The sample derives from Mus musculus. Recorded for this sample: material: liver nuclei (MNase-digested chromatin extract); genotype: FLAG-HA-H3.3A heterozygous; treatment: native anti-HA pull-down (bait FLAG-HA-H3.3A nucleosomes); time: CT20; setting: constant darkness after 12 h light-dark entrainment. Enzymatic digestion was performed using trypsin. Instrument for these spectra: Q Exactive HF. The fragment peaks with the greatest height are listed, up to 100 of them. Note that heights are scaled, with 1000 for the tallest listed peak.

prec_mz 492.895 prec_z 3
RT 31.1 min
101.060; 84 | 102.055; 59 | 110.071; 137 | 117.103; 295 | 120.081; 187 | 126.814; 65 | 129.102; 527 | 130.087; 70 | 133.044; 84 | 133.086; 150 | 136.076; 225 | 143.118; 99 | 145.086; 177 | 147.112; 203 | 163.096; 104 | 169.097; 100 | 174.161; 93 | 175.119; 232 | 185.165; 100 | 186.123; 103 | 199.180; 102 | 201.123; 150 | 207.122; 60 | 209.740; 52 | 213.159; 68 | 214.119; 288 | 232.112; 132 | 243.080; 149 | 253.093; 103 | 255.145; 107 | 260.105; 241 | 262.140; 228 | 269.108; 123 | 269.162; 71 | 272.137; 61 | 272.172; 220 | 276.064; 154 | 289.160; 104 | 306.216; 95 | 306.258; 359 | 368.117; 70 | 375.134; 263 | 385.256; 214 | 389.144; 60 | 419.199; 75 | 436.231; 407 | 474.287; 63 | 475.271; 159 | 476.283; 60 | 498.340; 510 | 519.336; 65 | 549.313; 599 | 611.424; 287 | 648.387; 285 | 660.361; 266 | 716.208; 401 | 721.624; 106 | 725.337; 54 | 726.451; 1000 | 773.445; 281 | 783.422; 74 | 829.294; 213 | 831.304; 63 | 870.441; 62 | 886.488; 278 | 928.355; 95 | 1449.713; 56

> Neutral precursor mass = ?
It comes to 1475.663 Da, via (m/z − 1.00728) × 3.

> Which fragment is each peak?
Imm-H	110.071
Imm-F	120.081
Imm-C(cam)	133.044
y2^2	145.086
y1	175.119
b2	269.108
y2-NH3	272.137
y2	289.160
y3-NH3	419.199
y3	436.231
y4	549.313
y5	648.387
b6	716.208
b7	829.294
b8	928.355

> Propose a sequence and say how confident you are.
HMC(cam)DGDIVIFNR (prob. 99%)

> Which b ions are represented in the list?
b2, b6, b7 and b8.

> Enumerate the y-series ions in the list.
y1, y2, y3, y4 and y5.

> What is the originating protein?
DNA-directed RNA polymerase II subunit RPB1 (Polr2a, P08775), residues 449 to 460.